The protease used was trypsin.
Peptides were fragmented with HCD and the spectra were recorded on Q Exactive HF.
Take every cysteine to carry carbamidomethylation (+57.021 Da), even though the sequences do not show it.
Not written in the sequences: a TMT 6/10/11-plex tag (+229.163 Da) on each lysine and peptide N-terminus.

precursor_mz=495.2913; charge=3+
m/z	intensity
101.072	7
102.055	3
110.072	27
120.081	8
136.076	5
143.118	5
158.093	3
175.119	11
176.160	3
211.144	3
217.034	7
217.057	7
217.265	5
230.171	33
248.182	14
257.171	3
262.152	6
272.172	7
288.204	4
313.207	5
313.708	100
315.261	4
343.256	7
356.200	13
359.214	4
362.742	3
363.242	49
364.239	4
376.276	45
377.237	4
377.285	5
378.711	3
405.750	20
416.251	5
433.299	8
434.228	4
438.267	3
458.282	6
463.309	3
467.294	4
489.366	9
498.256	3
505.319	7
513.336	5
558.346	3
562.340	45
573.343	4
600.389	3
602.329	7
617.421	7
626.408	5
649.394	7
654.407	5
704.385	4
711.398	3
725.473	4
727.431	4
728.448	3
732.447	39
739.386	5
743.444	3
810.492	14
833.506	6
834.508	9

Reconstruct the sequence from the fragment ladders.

Taking the precursor at m/z 495.2913 with its charge of 3+, we get a neutral mass of 1482.852 Da.

y series, read from the C-terminus, starting from water plus a proton (19.018):
y1 376.276: +357.258 = K(+229.16)
y2 489.366: +113.090 = L/I
y3 617.421: +128.055 = Q
Final y -> MH+: 866.44 = a stretch of undetermined residues

b ladder as read from the N-terminus, with a proton (1.007) as the base:
b1 416.251: +415.244 = W with the terminal +229.16
b2 602.329: +186.078 = W
b3 739.386: +137.057 = H

Between the cleavages of b 739.386 and y 617.421, by the precursor mass: 128.06 = Q

Match: WWHQQIK, calculated mass 1482.850 Da. The ladders do not distinguish L from I.

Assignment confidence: 0.99
What each peak is: 101.072 [imm(Q)] | 110.072 [imm(H)] | 230.171 [whole tag] | 376.276 [y1+] | 416.251 [b1+] | 434.228 [b4++] | 489.366 [y2+] | 498.256 [b5++] | 600.389 [y3-NH3+] | 602.329 [b2+] | 617.421 [y3+] | 711.398 [a3+] | 728.448 [y4-NH3+] | 739.386 [b3+]